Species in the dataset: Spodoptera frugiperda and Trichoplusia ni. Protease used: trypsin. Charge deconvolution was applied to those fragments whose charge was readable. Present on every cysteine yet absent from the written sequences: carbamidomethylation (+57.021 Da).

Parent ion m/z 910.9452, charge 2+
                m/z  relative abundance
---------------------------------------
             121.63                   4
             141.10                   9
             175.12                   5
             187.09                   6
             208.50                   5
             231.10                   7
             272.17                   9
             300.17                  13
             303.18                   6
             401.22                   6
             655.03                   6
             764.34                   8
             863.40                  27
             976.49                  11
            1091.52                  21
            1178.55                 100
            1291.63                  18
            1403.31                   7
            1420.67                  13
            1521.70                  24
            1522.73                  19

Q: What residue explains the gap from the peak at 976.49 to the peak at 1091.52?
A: Gap 115.03: aspartate (D), residue mass 115.03.

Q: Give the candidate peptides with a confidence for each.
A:
  LWTELSDIVNSMEGAR (99%)

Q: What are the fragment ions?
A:
- y1, 175.12
- internal TE, 231.10
- a2, 272.17
- b2, 300.17
- y3, 303.18
- b3, 401.22
- y7, 764.34
- y8, 863.40
- y9, 976.49
- y10, 1091.52
- y11, 1178.55
- y12, 1291.63
- y13, 1420.67
- y14, 1521.70

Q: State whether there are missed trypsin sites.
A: Missed sites: 0.

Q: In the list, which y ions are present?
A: y1, y3, y7, y8, y9, y10, y11, y12, y13 and y14.

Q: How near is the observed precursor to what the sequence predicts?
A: Since the calculated m/z is 910.9460, the error works out to -0.9 ppm.